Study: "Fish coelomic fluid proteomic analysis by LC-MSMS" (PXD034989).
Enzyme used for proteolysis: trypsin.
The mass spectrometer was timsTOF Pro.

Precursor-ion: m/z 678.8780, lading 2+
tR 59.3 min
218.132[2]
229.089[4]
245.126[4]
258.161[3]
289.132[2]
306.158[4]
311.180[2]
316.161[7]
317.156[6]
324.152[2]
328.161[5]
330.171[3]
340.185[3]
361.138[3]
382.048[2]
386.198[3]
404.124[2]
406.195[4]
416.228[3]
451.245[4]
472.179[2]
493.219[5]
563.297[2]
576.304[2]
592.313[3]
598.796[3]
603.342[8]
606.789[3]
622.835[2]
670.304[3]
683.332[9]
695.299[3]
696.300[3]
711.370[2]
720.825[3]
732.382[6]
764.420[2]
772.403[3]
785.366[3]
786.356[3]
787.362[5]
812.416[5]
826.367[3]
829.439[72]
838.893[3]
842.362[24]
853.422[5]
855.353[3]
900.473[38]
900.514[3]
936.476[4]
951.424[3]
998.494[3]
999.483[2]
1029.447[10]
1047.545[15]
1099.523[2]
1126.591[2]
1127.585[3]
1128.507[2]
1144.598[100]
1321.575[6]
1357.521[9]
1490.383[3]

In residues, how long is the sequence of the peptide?
Residues: 12.

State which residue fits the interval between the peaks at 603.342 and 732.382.
Observed difference: 129.040. Matching residue: glutamate (E). Residue mass: 129.043.

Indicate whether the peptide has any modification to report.
No reportable modification.

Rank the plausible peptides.
IVPFAPELSQQK
Reliability: very high, 99%
Other candidates: none in contention

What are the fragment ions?
603.342 y5, 732.382 y6 +E, 829.439 y7 +P, 900.473 y8 +A, 1047.545 y9 +F, 1144.598 y10 +P, 386.198 y3-NH3, 812.416 y7-NH3, 1126.591 y10-H2O, 1127.585 y10-NH3, 245.126 internal PF, 316.161 internal PFA, 340.185 internal PEL, 683.332 internal PELSQQ

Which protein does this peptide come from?
Vitellogenin (LOC113039914, A0A6P6J2U4, Carassius auratus), residues 930 to 941.

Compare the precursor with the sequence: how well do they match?
m/z calculated: 678.8797. Resulting error: -2.5 ppm.